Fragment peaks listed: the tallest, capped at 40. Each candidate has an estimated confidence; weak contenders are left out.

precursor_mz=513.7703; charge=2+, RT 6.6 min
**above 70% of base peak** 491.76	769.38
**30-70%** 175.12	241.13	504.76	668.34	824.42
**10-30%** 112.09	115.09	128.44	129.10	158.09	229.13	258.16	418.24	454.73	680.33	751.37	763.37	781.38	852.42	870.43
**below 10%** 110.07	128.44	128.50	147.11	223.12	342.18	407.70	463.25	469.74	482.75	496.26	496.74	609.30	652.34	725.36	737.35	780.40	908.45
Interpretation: TRTYSATAR
ID confidence: 0.99
Modifications: none
Calculated mass: 1025.5254 Da
Cleavages seen: 7 of 8
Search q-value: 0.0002
Taxon: Homo sapiens
Observed mass: 1025.526 Da
Order not shown by the fragments: Y4-S5
Peak labels: y7 = 769.38, y1 = 175.12, b2-NH3 = 241.13, parent-H2O^2+ = 504.76, y6 = 668.34, a8 = 824.42, b7 = 781.38, b8 = 852.42, b6 = 680.33, y1-NH3 = 158.09, y8-NH3^2+ = 454.73, b2 = 258.16, y2-NH3 = 229.13, b7-H2O = 763.37, R-NH3 immonium = 112.09, y4 = 418.24, y7-H2O = 751.37, y8^2+ = 463.25, b5 = 609.30, y8-NH3 = 908.45, b3-NH3 = 342.18, a6 = 652.34

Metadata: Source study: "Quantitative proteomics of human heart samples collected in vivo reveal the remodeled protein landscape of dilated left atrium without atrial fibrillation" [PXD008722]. Sample organism: Homo sapiens. Experimental condition: material: right atrium biopsy; clinical group: mitral valve regurgitation; fraction: 1. Digestion protease: trypsin. Acquired on Q Exactive with HCD.